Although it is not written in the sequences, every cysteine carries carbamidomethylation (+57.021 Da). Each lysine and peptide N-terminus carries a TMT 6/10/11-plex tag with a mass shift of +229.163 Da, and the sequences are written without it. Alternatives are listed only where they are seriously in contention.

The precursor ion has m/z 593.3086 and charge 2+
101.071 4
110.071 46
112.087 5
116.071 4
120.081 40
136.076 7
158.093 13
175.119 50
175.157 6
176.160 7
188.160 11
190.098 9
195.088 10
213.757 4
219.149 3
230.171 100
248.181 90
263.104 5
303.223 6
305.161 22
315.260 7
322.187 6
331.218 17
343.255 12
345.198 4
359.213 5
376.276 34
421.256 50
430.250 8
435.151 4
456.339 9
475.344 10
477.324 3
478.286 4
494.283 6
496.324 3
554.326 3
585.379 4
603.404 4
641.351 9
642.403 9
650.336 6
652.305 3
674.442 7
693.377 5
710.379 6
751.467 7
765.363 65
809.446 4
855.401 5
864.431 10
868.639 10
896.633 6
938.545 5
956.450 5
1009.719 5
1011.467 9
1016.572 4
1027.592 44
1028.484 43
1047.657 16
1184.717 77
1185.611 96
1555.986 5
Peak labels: 175.119 [y1], 322.187 [y2], 421.256 [y3], 855.401 [y7], 331.218 [b1], 478.286 [b2], 650.336 [b4], 765.363 [b5], 864.431 [b6], 158.093 [y1-NH3], 305.161 [y2-NH3], 303.223 [a1], 1185.611 [parent], 435.151 [FDGD internal], 112.087 [imm. R-NH3], 120.081 [imm. F], 230.171 [tag ion]
Match: TFDGDVFR
Posterior probability: 99%
PTMs: only the fixed ones
Monoisotopic mass: 1184.6029 Da
Cleavages seen: 6 of 7
Precursor neutral mass: 1184.603 Da
Order not shown by the fragments: D3-G4

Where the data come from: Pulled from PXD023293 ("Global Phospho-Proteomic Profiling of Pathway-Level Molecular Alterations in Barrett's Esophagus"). The biological material was derived from Homo sapiens. Sample conditions: material: esophageal biopsy; multiplexed: Barrett's esophagus, paired adjacent normal and non-Barrett's control biopsies. The peptides result from digestion with trypsin. The mass spectrometer was Q Exactive HF-X. Fragment peaks have been charge-reduced to 1+ wherever their charge could be determined.